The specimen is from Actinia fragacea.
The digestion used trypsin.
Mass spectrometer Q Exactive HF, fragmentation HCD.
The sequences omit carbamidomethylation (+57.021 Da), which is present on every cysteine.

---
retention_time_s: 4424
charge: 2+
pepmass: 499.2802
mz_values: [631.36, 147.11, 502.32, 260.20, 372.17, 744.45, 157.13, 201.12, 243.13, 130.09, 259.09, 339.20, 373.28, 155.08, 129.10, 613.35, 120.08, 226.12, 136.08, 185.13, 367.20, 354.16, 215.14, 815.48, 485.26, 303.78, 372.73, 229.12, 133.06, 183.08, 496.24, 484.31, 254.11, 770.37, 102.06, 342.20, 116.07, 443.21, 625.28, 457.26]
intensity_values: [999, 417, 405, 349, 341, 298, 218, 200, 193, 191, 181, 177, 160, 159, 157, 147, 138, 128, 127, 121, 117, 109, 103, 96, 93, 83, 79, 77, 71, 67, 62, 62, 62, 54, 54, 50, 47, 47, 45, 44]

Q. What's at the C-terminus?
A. K, that is, lysine.

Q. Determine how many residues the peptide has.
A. 9 residues.

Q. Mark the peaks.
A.
147.11 → y1 +K
260.20 → y2 +L
373.28 → y3 +L
502.32 → y4 +E
631.36 → y5 +E
744.45 → y6 +L
372.73 → y6^2+
815.48 → y7 +A
183.08 → b2 +(-17.03)-QA
254.11 → b3 +A
367.20 → b4 +L
496.24 → b5 +E
625.28 → b6 +E
129.10 → y1-18
130.09 → y1-17
484.31 → y4-18
613.35 → y5-18
155.08 → a2
226.12 → a3
339.20 → a4
157.13 → int AL-28
185.13 → int AL
215.14 → int LE-28
243.13 → int LE
259.09 → int EE
354.16 → int LEE-18
372.17 → int LEE
443.21 → int ALEE
485.26 → int LEEL
102.06 → E immonium

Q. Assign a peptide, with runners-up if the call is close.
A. (-17.03)-QAALEELLK (very high, 99%)

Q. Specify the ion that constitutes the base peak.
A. The ion at m/z 631.36 is y5, corresponding to the last 5 residues (EELLK), charge 1+.

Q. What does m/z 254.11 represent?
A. m/z 254.11 is labelled b3, which refers to the first 3 residues (QAA), charge 1+.

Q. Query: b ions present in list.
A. b2, b3, b4, b5 and b6.